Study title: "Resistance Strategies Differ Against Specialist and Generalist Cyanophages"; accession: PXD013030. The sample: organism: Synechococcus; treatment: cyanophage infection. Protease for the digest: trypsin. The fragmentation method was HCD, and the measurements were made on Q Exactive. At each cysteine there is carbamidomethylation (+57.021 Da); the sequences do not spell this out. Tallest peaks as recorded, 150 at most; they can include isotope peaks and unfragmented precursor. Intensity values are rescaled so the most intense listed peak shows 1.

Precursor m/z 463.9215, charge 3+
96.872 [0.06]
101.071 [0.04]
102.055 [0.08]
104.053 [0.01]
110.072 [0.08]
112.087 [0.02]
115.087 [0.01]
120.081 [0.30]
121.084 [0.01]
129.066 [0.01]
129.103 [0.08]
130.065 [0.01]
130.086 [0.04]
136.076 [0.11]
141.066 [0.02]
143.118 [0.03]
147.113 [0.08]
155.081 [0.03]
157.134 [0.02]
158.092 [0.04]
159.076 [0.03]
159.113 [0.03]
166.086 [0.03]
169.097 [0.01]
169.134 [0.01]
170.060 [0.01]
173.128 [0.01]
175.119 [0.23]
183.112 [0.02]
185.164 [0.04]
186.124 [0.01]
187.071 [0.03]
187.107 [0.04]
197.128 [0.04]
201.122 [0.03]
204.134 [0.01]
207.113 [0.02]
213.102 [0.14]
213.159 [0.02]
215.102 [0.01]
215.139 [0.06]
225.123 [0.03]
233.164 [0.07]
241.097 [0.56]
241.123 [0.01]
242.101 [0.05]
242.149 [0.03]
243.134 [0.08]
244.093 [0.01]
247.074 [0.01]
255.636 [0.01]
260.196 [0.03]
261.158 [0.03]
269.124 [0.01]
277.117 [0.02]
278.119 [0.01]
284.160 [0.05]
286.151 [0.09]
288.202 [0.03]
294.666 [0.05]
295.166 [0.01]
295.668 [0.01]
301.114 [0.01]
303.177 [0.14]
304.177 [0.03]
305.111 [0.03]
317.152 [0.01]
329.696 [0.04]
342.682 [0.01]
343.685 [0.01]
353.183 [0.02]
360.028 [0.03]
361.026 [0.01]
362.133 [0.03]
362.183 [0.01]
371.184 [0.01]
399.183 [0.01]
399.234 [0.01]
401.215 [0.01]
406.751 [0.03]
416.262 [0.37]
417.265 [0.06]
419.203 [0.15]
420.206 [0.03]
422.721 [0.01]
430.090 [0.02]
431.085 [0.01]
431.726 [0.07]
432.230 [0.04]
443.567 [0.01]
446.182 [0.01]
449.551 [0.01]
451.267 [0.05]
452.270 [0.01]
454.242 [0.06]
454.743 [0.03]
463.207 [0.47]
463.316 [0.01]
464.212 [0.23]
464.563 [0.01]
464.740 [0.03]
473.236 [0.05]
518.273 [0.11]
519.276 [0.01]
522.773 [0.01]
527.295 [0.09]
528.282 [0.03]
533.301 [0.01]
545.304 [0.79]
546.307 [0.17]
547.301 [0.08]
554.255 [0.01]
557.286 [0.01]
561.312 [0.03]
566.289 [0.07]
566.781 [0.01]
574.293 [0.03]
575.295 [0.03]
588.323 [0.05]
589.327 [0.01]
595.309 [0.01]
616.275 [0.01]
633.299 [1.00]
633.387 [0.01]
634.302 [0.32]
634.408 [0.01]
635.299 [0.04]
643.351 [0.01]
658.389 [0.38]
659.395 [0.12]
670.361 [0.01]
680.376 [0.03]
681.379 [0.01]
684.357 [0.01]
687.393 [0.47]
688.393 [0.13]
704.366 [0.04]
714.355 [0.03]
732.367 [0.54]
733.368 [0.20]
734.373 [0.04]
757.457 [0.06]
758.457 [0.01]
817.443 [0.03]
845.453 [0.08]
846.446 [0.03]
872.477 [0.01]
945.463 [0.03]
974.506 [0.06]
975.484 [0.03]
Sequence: RFDVDVLELQR 99%
PTMs: none | Formula: C61H100N18O19 | Precursor error: +1.0 ppm | Bonds covered: 9 of 10 | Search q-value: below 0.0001 | Order not shown by the fragments: R1-F2
Peak labels:
* 175.119 = y1
* 303.177 = y2
* 416.262 = y3
* 545.304 = y4
* 658.389 = y5
* 329.696 = y5^2
* 757.457 = y6
* 872.477 = y7
* 304.177 = b2
* 419.203 = b3
* 518.273 = b4
* 633.299 = b5
* 317.152 = b5^2
* 732.367 = b6
* 845.453 = b7
* 158.092 = y1-17
* 286.151 = y2-17
* 399.234 = y3-17
* 527.295 = y4-18
* 528.282 = y4-17
* 616.275 = b5-17
* 714.355 = b6-18
* 185.164 = int VL-28
* 187.107 = int DV-28
* 213.159 = int VL
* 215.102 = int DV
* 215.139 = int LE-28
* 225.123 = int LE-18
* 242.149 = int LQ
* 243.134 = int LE
* 101.071 = immonium Q
* 102.055 = immonium E
* 112.087 = immonium R-17
* 120.081 = immonium F
* 121.084 = immonium F 13C
* 417.265 = y3 13C
* 420.206 = b3 13C
* 519.276 = b4 13C
* 546.307 = y4 13C
* 634.302 = b5 13C
* 635.299 = b5 13C2
* 659.395 = y5 13C
* 733.368 = b6 13C
* 734.373 = b6 13C2
* 758.457 = y6 13C